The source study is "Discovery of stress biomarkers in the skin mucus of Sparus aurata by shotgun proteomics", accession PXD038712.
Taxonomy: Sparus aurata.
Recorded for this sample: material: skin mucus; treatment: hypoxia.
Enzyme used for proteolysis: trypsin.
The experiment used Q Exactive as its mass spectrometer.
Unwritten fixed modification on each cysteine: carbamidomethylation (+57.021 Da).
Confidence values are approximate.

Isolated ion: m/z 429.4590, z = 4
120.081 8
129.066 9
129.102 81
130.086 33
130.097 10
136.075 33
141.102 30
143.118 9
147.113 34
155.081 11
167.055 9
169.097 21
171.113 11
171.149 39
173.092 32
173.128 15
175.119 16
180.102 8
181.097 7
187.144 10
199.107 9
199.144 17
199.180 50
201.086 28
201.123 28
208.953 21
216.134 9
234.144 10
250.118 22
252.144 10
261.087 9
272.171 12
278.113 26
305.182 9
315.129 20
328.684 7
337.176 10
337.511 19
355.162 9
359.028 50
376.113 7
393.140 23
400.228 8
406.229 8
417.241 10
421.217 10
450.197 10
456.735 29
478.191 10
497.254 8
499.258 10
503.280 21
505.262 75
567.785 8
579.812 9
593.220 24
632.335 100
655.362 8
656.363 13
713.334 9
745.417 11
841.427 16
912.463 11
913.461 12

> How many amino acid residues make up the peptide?
A total of 15 residues.

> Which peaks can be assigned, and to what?
* 129.102 = y1-H2O
* 505.262 = y9++
* 147.113 = y1
* 136.075 = imm. Y
* 130.086 = y1-NH3
* 173.092 = a2
* 456.735 = y8++
* 201.086 = b2
* 593.220 = b5
* 393.140 = NYD internal
* 315.129 = b3
* 841.427 = y7
* 913.461 = y8 iso1
* 912.463 = y8
* 478.191 = b4
* 234.144 = y2
* 337.176 = y9+++
* 499.258 = y4
* 421.217 = y7++
* 450.197 = a4
* 355.162 = PAAD internal
* 216.134 = y2-H2O
* 655.362 = y5

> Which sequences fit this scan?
{"AENYDIPAADRHQSK": 0.99}